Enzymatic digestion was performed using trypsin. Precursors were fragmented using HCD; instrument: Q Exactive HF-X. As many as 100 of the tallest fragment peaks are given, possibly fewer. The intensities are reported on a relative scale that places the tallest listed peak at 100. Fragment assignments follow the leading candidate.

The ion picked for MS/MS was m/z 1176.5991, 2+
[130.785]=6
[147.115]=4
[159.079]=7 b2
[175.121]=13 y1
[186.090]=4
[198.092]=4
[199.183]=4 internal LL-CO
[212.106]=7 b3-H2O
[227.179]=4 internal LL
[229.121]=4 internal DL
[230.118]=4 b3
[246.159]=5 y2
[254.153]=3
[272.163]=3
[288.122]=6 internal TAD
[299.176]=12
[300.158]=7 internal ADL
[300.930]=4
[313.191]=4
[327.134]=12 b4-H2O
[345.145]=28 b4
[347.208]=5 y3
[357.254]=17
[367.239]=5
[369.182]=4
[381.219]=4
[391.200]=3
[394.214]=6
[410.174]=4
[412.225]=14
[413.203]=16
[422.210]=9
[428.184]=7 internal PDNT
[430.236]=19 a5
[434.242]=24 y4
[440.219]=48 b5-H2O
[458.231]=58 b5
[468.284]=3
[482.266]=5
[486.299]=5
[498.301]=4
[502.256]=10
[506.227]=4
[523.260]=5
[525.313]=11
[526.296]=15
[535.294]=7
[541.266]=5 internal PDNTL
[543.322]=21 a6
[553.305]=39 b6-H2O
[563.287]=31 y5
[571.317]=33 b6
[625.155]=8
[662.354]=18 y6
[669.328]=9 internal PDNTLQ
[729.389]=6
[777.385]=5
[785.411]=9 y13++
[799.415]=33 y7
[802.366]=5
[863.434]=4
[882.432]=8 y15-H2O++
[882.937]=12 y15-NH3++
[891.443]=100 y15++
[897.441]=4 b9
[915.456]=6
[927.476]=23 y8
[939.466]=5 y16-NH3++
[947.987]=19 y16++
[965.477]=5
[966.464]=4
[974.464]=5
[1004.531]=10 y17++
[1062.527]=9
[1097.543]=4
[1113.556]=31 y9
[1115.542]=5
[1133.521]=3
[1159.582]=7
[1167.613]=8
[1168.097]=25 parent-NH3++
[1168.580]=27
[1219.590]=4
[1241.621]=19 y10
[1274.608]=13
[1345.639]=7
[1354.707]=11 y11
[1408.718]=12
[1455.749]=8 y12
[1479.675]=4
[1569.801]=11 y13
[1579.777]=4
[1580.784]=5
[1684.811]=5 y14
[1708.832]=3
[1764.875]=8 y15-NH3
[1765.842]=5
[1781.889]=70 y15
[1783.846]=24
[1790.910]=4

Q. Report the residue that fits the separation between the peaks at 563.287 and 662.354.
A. The gap is 99.067, which matches valine (V), residue mass 99.068.

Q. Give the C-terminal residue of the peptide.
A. Arginine, i.e. R.

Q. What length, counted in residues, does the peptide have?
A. The peptide has 21 residues.

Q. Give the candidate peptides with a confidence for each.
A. GTADLLPDNTLQWQHVESTAR, 99%

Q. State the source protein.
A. Histidine--tRNA ligase (hisS, A0A9Q3XUP9, Leuconostoc gasicomitatum), residues 11 to 31.

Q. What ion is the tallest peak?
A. Ion: y15++. m/z: 891.443. Corresponds to the last 15 residues (PDNTLQWQHVESTAR), charge 2+.